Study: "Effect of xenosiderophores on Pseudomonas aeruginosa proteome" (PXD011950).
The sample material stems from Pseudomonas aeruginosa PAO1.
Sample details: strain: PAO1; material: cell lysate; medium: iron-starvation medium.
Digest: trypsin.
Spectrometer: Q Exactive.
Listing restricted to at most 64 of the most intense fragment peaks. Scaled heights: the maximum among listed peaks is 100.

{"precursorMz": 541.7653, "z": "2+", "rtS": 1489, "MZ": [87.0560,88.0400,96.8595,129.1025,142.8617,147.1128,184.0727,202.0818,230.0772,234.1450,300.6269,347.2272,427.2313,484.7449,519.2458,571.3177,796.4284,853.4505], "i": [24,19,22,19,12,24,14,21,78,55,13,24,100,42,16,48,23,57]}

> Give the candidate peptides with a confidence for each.
NDGPQSHLSK [confident]

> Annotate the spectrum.
87.0560 a1, 88.0400 D immonium, 129.1025 y1-H2O, 147.1128 y1, 202.0818 a2, 230.0772 b2, 234.1450 y2, 347.2272 y3, 427.2313 y8²⁺, 484.7449 y9²⁺, 571.3177 y5, 796.4284 y7, 853.4505 y8

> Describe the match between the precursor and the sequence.
The theoretical m/z is 541.7649, which gives an error of +0.7 ppm.

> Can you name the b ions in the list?
b2.

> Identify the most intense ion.
The signal at m/z 427.2313 is annotated y8²⁺: the last 8 residues (GPQSHLSK), charge 2+.

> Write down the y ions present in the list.
y1, y2, y3, y5, y7, y8 and y9.